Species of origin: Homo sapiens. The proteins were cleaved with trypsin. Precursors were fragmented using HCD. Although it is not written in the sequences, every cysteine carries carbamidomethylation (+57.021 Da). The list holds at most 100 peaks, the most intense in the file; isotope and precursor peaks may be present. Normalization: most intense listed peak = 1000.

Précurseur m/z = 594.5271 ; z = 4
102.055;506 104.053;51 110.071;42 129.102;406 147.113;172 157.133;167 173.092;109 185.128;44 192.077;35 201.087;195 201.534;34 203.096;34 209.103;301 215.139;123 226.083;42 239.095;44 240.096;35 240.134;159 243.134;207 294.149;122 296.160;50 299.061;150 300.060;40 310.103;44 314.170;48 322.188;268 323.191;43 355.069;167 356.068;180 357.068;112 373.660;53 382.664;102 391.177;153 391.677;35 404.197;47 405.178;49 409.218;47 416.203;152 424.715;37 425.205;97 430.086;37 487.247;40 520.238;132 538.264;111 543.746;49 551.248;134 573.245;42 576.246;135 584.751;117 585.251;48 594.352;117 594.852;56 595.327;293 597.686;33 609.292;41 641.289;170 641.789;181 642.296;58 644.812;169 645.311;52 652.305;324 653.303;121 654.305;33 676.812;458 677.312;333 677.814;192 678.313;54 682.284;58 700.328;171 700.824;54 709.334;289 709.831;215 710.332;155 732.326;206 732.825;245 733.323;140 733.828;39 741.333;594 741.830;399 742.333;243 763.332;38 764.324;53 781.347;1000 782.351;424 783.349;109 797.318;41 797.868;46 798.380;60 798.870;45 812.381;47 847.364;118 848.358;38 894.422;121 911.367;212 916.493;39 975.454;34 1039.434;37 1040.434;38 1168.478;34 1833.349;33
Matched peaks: y(1) +K at 147.11, y(2) +M(ox) at 294.15, y(4) +EQ at 551.25, y(5) +M at 682.28, y(6) +D at 797.32, y(7) +N at 911.37, y(8)^2 +K at 520.24, y(9)^2 +E at 584.75, y(10)^2 +L at 641.29, y(11)^2 +A at 676.81, y(12)^2 +E at 741.33, y(13)^2 +L at 797.87, b(2) +AH at 209.10, b(3) +L at 322.19, b(4) +S at 409.22, b(5) +E at 538.26, b(6) +N at 652.31, b(7) +E at 781.35, b(7)^2 at 391.18, b(8) +L at 894.42, y(1)-18 at 129.10, y(3)-18 at 404.20, y(3)-17 at 405.18, y(3)-17^2 at 203.10, y(4)-64 at 487.25, y(7)-64 at 847.36, y(8)-64 at 975.45, y(9)-17^2 at 576.25, y(10)-64^2 at 609.29, y(11)-64^2 at 644.81, y(12)-64^2 at 709.33, y(12)-18^2 at 732.33, y(12)-17^2 at 732.83, b(7)-18 at 763.33, b(7)-17 at 764.32, b(7)-17^2 at 382.66, internal AL-28 at 157.13, internal EA-28 at 173.09, internal AL at 185.13, internal EA at 201.09, internal EL-28 at 215.14, internal EL at 243.13, internal LEA-18 at 296.16, internal LEA at 314.17, imm. E at 102.06, imm. M at 104.05, imm. H at 110.07, b(3) 13C at 323.19, b(7)^2 13C at 391.68, y(9)^2 13C at 585.25, y(10)^2 13C at 641.79, y(10)^2 13C2 at 642.30, y(11)-64^2 13C at 645.31, b(6) 13C at 653.30, b(6) 13C2 at 654.31, y(11)^2 13C at 677.31, y(11)^2 13C2 at 677.81, y(11)^2 13C3 at 678.31, y(12)-64^2 13C at 709.83, y(12)-64^2 13C2 at 710.33, y(12)-17^2 13C at 733.32, y(12)-17^2 13C2 at 733.83, y(12)^2 13C at 741.83, y(12)^2 13C2 at 742.33, b(7) 13C at 782.35, b(7) 13C2 at 783.35
Possible peptides: {"AHLSENELEALEKNDMEQM(ox)K": "99%"}
Modifications: oxidation on M19
Precursor mass error: +0.5 ppm
Explained intensity: 81%
Organism: Homo sapiens